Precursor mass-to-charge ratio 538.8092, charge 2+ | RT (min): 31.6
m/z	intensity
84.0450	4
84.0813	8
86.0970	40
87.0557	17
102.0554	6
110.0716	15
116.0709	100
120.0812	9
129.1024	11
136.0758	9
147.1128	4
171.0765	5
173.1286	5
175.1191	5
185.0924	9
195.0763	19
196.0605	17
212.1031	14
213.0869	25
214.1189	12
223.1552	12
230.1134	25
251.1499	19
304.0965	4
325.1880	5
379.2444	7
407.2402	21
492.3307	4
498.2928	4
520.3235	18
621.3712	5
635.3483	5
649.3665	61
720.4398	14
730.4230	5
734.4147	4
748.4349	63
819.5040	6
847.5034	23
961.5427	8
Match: HIGVIEVVNP, probability 0.99
Monoisotopic mass: 1075.6026 Da | Matched intensity: 82% | Bonds covered: 7 of 9 | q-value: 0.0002 | From protein: Protein DD3-3 (pdam_00003549, A0A3M6V6G1) | Residues the ladder does not order: H1-I2, G3-V4
Peak assignments: 116.0709 [y1], 748.4349 [b7], 649.3665 [b6], 86.0970 [L/I immonium], 213.0869 [y2-NH3], 230.1134 [y2], 847.5034 [b8], 407.2402 [b4], 251.1499 [b2], 520.3235 [b5], 87.0557 [N immonium], 110.0716 [H immonium], 212.1031 [y2-H2O], 720.4398 [a7], 223.1552 [a2], 214.1189 [int. VN], 961.5427 [b9], 379.2444 [a4], 102.0554 [E immonium], 819.5040 [a8], 621.3712 [a6], 730.4230 [b7-H2O], 325.1880 [b6++], 492.3307 [a5], 84.0450 [E-H2O immonium]

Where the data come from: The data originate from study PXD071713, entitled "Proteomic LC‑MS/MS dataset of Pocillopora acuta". Sampled organism(s): Pocillopora acuta. The sample: material: whole larvae (pool of 10); time: stage 4 settler. The protease here was trypsin. These are HCD spectra acquired on Q Exactive HF.